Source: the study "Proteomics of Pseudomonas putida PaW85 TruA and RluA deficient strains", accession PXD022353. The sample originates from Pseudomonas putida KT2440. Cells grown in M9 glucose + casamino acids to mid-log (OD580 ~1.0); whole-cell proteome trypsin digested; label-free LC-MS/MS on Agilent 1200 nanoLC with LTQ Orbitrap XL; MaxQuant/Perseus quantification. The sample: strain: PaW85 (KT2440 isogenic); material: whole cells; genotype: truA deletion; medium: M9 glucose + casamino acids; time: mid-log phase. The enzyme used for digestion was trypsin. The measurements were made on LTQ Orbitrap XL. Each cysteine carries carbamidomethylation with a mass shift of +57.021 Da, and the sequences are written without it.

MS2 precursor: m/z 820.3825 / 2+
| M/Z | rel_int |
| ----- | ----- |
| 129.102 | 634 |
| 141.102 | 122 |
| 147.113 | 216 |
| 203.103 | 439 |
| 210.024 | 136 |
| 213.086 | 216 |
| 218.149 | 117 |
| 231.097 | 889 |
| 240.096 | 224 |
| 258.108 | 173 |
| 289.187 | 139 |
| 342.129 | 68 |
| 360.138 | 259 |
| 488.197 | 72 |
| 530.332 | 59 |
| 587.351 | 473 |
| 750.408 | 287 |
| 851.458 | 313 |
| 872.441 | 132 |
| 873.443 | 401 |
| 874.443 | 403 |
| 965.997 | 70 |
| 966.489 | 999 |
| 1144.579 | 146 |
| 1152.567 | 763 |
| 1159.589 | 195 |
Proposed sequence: TEEQWDTYGGALAAK
Conf.: 0.99
PTMs: none | Intensity explained: 80% | Cleavages seen: 11 of 14 | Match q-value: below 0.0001 | Species: Pseudomonas putida | Measured neutral mass: 1638.750 Da
Interpreted peaks: 147.11 -> y1; 218.15 -> y2; 289.19 -> y3; 530.33 -> y6; 587.35 -> y7; 750.41 -> y8; 851.46 -> y9; 966.49 -> y10; 1152.57 -> y11; 231.10 -> b2; 360.14 -> b3; 488.20 -> b4; 129.10 -> y1-H2O; 213.09 -> b2-H2O; 342.13 -> b3-H2O; 203.10 -> a2; 240.10 -> int. EQ-H2O; 258.11 -> int. EQ